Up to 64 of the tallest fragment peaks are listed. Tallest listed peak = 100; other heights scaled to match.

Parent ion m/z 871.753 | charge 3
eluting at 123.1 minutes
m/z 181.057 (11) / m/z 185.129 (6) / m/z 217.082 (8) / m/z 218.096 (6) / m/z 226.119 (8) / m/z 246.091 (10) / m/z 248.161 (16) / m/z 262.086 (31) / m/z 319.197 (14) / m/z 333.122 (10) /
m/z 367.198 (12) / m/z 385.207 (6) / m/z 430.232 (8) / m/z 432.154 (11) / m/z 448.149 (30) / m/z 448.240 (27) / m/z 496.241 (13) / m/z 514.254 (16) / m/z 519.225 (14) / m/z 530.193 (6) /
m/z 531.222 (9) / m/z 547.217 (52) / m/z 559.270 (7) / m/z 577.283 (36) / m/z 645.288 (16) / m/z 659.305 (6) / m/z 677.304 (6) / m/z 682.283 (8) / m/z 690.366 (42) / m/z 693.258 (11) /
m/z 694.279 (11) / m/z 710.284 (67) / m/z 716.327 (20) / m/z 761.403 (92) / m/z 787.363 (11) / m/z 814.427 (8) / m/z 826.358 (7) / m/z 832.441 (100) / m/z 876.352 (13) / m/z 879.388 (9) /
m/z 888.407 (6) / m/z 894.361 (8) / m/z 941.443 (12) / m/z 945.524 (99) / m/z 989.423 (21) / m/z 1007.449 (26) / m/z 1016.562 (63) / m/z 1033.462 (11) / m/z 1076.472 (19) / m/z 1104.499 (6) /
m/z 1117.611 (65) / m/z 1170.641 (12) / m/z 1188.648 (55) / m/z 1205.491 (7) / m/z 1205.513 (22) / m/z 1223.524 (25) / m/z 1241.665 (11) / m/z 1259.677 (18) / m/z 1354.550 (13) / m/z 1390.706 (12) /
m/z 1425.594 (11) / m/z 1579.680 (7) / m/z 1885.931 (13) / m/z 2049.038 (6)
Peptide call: NM[Oxidation]ADVYPSLSEMAATALAALEEATK
Confidence in the match: very high
Competing matches: none found
Molecular formula: C111H181N27O41S2 | Monoisotopic mass: 2612.2350 Da | Intensity explained: 81% | Backbone bonds with an ion: 20 of 24 | Organism: Sordaria macrospora | Observed mass: 2612.237 Da
Assigned peaks: 185.129 [internal AL], 217.082 [internal SE], 248.161 [y(2)], 262.086 [b(2)], 319.197 [y(3)], 333.122 [b(3)], 385.207 [internal PSLS], 430.232 [y(4)-H2O], 448.149 [b(4)], 448.240 [y(4)], 514.254 [internal PSLSE], 519.225 [a(5)], 530.193 [b(5)-NH3], 547.217 [b(5)], 559.270 [y(5)-H2O], 577.283 [y(5)], 645.288 [internal PSLSEM], 682.283 [a(6)], 690.366 [y(6)], 693.258 [b(6)-NH3], 710.284 [b(6)], 761.403 [y(7)], 814.427 [y(8)-H2O], 832.441 [y(8)], 876.352 [b(8)-H2O], 894.361 [b(8)], 945.524 [y(9)], 1007.449 [b(9)], 1016.562 [y(10)], 1076.472 [b(10)-H2O], 1117.611 [y(11)], 1170.641 [y(12)-H2O], 1188.648 [y(12)], 1205.513 [b(11)-H2O], 1223.524 [b(11)], 1241.665 [y(13)-H2O], 1259.677 [y(13)], 1425.594 [b(13)], 1579.680 [b(15)-H2O]

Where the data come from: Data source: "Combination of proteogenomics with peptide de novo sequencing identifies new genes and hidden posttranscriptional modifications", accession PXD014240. The sample was taken from Sordaria macrospora. Experimental condition: strain: R19027 (wild type); genotype: wild type; genome: PRJNA391581; material: mycelium; time: 7 days; medium: BMM liquid medium; method: trypsin digestion, pH 8. Cleaved with trypsin.